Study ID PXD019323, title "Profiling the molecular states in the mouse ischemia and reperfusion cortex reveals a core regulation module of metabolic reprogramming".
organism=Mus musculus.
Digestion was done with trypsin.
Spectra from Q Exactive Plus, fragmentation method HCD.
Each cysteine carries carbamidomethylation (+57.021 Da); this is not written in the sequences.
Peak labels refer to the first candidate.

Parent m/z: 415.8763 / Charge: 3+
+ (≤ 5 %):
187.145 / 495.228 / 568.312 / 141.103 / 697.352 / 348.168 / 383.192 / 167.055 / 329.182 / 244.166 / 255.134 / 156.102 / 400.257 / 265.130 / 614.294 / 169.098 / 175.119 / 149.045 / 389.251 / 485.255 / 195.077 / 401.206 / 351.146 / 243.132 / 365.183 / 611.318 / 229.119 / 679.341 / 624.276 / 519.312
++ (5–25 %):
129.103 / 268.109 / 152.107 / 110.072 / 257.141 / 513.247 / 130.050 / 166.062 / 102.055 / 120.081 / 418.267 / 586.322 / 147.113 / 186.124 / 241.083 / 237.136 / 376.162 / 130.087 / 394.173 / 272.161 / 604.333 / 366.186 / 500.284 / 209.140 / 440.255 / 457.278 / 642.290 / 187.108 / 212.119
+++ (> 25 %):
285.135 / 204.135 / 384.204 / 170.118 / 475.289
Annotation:
285.14 → b2
204.14 → y2
384.20 → b3
475.29 → y4
129.10 → y1-H2O
110.07 → imm(H)
257.14 → a2
513.25 → b4
102.06 → imm(E)
120.08 → imm(F)
418.27 → y3
586.32 → y5-H2O
147.11 → y1
186.12 → y2-H2O
237.14 → internal-HV
130.09 → y1-NH3
272.16 → internal-GK(+86.04)
604.33 → y5
209.14 → internal-HV-CO
457.28 → y4-H2O
642.29 → b5
187.11 → y2-NH3
383.19 → internal-EGK(+86.04)-H2O
329.18 → internal-GK(+86.04)G
244.17 → internal-GK(+86.04)-CO
400.26 → y3-H2O
614.29 → a5
485.26 → a4
401.21 → internal-EGK(+86.04)
229.12 → internal-VE
624.28 → b5-H2O
Leading candidate: FHVEEEGK(+86.04)GK
Est. probability: 0.90
Formula: C55H84N14O19
Calculated mass: 1244.6037 Da
Mass error: +2.7 ppm
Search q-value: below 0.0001
Residues whose order the peaks leave open: F1-H2